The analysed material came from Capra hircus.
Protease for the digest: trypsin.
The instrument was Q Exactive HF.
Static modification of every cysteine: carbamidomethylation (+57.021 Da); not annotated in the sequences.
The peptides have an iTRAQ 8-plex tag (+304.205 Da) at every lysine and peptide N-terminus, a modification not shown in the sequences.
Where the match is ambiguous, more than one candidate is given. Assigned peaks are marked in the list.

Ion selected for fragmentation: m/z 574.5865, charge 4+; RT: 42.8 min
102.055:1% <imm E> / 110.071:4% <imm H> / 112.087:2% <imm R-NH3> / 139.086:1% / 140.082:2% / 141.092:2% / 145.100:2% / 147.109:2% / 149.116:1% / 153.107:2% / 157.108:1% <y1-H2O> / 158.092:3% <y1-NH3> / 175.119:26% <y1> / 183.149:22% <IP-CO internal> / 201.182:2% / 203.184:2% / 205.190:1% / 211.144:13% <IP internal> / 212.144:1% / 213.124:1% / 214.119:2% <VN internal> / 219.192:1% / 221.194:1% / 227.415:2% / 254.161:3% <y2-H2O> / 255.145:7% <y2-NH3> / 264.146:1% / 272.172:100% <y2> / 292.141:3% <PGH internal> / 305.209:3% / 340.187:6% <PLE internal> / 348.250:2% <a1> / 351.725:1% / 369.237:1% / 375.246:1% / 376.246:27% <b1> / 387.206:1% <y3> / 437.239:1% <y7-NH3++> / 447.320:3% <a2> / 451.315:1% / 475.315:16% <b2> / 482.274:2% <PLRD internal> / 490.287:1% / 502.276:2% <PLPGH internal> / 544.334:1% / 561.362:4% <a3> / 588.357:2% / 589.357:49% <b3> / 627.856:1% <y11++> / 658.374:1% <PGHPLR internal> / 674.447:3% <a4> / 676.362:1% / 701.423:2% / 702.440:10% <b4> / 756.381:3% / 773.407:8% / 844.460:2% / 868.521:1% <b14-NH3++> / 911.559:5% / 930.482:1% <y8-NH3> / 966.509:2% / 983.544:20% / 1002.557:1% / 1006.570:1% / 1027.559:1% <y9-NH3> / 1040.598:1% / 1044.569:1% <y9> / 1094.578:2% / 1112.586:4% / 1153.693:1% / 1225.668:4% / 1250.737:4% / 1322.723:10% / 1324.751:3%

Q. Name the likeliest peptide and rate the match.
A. AVNIPLEPLPGHPLRDPR - very strong, 99%

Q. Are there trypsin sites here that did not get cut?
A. Cleavage was missed after R15, for a total of 1.

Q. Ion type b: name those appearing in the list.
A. b1, b2, b3 and b4.

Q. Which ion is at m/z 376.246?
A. m/z 376.246 is b1: the first residue (A), charge 1+.